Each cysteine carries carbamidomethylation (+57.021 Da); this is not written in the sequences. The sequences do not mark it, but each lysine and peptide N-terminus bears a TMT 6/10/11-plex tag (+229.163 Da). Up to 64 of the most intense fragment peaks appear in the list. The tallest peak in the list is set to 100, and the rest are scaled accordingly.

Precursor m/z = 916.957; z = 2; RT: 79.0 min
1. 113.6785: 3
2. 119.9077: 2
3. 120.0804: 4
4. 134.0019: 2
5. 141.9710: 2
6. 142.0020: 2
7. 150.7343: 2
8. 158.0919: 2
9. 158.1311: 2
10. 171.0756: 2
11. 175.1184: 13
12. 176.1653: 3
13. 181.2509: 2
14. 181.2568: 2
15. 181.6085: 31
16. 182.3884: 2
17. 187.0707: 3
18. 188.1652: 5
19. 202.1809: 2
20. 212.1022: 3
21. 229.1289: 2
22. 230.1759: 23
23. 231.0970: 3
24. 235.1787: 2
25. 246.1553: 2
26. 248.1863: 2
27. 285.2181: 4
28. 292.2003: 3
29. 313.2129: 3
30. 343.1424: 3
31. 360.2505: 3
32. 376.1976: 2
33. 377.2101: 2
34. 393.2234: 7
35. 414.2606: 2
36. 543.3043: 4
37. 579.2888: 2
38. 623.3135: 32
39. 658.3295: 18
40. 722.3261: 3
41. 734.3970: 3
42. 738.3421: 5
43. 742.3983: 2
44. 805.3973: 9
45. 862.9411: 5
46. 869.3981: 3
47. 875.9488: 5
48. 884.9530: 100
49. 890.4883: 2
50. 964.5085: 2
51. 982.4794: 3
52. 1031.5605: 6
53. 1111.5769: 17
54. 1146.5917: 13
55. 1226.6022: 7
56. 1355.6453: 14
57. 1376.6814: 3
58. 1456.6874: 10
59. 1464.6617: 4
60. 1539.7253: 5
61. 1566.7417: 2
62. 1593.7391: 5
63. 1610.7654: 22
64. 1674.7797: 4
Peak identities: 175.1184 is y1, 246.1553 is y2, 393.2234 is y3, 623.3135 is y5, 738.3421 is y6, 964.5085 is y8, 1111.5769 is y9, 1226.6022 is y10, 1355.6453 is y11, 1456.6874 is y12, 377.2101 is b1, 722.3261 is b4, 869.3981 is b5, 982.4794 is b6, 158.0919 is y1-17, 229.1289 is y2-17, 376.1976 is y3-17, 805.3973 is b5-64, 1031.5605 is b7-64, 1146.5917 is b8-64, 1376.6814 is b10-64, 884.9530 is prec-64^2+, 120.0804 is F immonium
Proposed peptides:
* M[+15.9949]TEDFLLDTEFAR [0.99]
Formula: C78[13C]4H126N17[15N]O27S; Monoisotopic mass: 1831.8865 Da; Bonds covered: 11 of 12; Species: Escherichia coli; Observed mass: 1831.899 Da; Order taken from the database: T9-E10

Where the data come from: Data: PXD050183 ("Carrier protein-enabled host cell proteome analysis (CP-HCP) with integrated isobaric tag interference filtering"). The analysed material came from Escherichia coli. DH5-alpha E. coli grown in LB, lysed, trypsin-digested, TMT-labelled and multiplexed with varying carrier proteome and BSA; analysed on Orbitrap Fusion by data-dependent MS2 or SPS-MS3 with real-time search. Sample conditions: strain: DH5-alpha; material: cell lysate digest; medium: LB broth. Enzyme: trypsin. Spectra were acquired by HCD fragmentation; the instrument was Orbitrap Fusion.